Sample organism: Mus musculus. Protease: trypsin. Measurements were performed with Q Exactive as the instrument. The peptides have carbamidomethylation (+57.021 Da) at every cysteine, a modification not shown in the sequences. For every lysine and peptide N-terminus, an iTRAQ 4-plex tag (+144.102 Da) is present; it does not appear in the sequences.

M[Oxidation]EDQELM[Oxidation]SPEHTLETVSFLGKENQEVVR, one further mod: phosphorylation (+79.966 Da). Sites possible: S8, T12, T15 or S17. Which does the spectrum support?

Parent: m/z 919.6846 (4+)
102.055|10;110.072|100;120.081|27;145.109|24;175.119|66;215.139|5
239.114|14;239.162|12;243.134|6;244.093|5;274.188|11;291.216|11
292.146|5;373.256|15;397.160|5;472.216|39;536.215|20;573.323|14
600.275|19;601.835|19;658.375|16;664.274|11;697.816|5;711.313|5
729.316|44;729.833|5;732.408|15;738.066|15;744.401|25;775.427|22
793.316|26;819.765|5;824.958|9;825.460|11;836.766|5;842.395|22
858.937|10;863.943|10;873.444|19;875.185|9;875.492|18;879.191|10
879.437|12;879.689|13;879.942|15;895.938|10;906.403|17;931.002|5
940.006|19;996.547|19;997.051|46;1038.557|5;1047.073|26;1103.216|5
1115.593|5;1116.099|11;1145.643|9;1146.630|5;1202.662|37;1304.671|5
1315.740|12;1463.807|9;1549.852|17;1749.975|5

The modification is assigned to S8: M[Oxidation]EDQELM[Oxidation]S[Phospho]PEHTLETVSFLGKENQEVVR. Compatible with y17++ at 1047.073 and y18++ at 1115.593: S8. Not compatible: T12. Localization to S8 is in line with y15++ at 940.006, y16++ at 996.547 and y17++ at 1047.073; localization to T15 is not. Looking at y12++ at 775.427, y15++ at 940.006 and y17++ at 1047.073, the match is with S8, not with S17.

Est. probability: 0.99
Assignments: 175.12 y1+; 274.19 y2+; 373.26 y3+; 744.40 y6+; 873.44 y7+; 1145.64 y8+; 573.32 y8++; 1202.66 y9+; 601.84 y9++; 1315.74 y10+; 658.38 y10++; 1549.85 y12+; 775.43 y12++; 824.96 y13++; 1749.98 y14+; 875.49 y14++; 940.01 y15++; 996.55 y16++; 1047.07 y17++; 1115.59 y18++; 292.15 b1+; 536.22 b3+; 664.27 b4+; 793.32 b5+; 906.40 b6+; 931.00 y15-H2O++; 1038.56 y17-NH3++; 472.22 b3-CH4SO+; 600.28 b4-CH4SO+; 729.32 b5-CH4SO+; 215.14 int TL; 239.11 int HT; 243.13 int EL; 244.09 int DQ; 102.06 imm(E); 110.07 imm(H); 120.08 imm(F); 145.11 tag ion; 825.46 y13++ isotope; 1116.10 y18++ isotope